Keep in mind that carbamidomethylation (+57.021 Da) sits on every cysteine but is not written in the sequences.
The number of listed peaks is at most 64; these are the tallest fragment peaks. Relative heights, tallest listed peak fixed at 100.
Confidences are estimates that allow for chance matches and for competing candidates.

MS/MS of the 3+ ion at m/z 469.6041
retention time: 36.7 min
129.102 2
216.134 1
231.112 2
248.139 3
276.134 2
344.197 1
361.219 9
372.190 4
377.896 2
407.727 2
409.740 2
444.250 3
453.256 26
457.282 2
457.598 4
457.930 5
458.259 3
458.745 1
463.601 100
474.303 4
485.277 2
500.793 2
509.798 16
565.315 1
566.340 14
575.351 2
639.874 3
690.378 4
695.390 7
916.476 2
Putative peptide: QFLISKDTLSVR (secure)
Formula: C63H107N17O19
Explained intensity: 91%
Bonds covered: 9 of 11
Order not shown by the fragments: S10-R12
Annotation:
| m/z | ion |
|---|---|
| 216.134 | SK internal |
| 248.139 | a2 |
| 276.134 | b2 |
| 344.197 | y3-NH3 |
| 361.219 | y3 |
| 372.190 | b3-NH3 |
| 377.896 | y10+++ |
| 407.727 | b7-H2O++ |
| 409.740 | y7++ |
| 444.250 | y8-H2O++ |
| 453.256 | y8++ |
| 457.282 | y4-NH3 |
| 458.259 | KDTL internal |
| 458.745 | b8-NH3++ |
| 463.601 | precursor-H2O+++ |
| 474.303 | y4 |
| 485.277 | b4-NH3 |
| 500.793 | y9-H2O++ |
| 509.798 | y9++ |
| 566.340 | y10++ |
| 575.351 | y5 |
| 639.874 | y11++ |
| 690.378 | y6 |
| 916.476 | b8-NH3 |

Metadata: Sample conditions: run type: standard. Acquired with HCD fragmentation. Origin: chemical peptide synthesis.